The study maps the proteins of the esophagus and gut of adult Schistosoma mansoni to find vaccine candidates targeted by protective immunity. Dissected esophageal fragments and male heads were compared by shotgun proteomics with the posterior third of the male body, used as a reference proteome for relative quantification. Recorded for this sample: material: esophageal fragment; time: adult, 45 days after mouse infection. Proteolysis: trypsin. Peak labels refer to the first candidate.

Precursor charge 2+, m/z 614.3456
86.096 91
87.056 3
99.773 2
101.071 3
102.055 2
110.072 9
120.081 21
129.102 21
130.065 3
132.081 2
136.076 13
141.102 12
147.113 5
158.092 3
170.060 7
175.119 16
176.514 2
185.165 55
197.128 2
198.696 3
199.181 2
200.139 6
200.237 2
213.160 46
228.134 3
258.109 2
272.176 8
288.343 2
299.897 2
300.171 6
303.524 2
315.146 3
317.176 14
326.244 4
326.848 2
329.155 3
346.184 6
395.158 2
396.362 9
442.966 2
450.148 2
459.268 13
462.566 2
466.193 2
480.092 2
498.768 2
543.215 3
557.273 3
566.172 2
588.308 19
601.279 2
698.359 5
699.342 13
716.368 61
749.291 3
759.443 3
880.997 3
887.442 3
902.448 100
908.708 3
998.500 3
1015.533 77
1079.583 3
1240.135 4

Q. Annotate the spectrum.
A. 175.119 y1+, 346.184 y3+, 459.268 y4+, 588.308 y5+, 716.368 y6+, 902.448 y7+, 1015.533 y8+, 213.160 b2+, 326.244 b3+, 158.092 y1-NH3+, 329.155 y3-NH3+, 698.359 y6-H2O+, 699.342 y6-NH3+, 998.500 y8-NH3+, 185.165 a2+, 200.139 int(IN-CO), 228.134 int(IN), 258.109 int(QE), 272.176 int(IW-CO), 300.171 int(IW), 315.146 int(WQ), 557.273 int(IWQE), 86.096 imm. L/I, 87.056 imm. N, 101.071 imm. Q, 102.055 imm. E

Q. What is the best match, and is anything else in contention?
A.
* VIIWQEINGR (confident)

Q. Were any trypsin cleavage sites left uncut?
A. It has none.